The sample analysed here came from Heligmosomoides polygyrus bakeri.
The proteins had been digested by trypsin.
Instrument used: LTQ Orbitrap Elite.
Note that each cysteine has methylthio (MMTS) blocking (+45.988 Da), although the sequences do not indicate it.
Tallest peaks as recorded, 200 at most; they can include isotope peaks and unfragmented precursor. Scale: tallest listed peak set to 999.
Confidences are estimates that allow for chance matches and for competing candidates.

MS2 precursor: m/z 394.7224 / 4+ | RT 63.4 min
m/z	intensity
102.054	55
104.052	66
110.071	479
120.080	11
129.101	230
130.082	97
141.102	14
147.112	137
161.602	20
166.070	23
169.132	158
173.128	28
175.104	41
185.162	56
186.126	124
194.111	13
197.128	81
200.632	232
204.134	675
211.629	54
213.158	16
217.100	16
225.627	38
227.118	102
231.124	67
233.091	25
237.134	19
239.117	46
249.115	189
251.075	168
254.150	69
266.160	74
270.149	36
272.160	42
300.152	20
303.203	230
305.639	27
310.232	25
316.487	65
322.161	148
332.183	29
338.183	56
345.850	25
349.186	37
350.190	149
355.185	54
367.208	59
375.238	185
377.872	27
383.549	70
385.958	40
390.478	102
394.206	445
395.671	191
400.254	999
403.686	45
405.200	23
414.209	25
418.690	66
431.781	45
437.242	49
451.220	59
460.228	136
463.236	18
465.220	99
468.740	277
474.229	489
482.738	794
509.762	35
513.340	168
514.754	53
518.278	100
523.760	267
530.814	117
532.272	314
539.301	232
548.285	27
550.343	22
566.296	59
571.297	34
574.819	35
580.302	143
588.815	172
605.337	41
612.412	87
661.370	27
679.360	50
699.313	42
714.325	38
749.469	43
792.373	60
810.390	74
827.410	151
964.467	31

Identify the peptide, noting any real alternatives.
1) KHTMESLHVIPVGK (confidence 99%)

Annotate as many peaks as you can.
147.112 [y(1)]; 204.134 [y(2)]; 303.203 [y(3)]; 400.254 [y(4)]; 200.632 [y(4)++]; 513.340 [y(5)]; 612.412 [y(6)]; 749.469 [y(7)]; 375.238 [y(7)++]; 431.781 [y(8)++]; 605.337 [y(11)++]; 266.160 [b(2)]; 367.208 [b(3)]; 714.325 [b(6)]; 827.410 [b(7)]; 414.209 [b(7)++]; 964.467 [b(8)]; 482.738 [b(8)++]; 322.161 [b(8)+++]; 532.272 [b(9)++]; 355.185 [b(9)+++]; 588.815 [b(10)++]; 129.101 [y(1)-H2O]; 186.126 [y(2)-H2O]; 530.814 [y(10)-H2O++]; 175.104 [b(3)-H2O++]; 305.639 [b(5)-NH3++]; 810.390 [b(7)-NH3]; 405.200 [b(7)-H2O++]; 474.229 [b(8)-NH3++]; 523.760 [b(9)-NH3++]; 580.302 [b(10)-NH3++]; 169.132 [int(PV-CO)]; 197.128 [int(PV)]; 213.158 [int(VI)]; 237.134 [int(HV)]; 254.150 [int(PVG)]; 338.183 [int(SLH)]; 102.054 [Imm-E]; 104.052 [Imm-M]; 110.071 [Imm-H]

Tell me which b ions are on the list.
b2, b3, b6, b7, b8, b9 and b10.

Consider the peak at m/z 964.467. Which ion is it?
Ion: b(8). m/z: 964.467. Corresponds to the first 8 residues (KHTMESLH), charge 1+.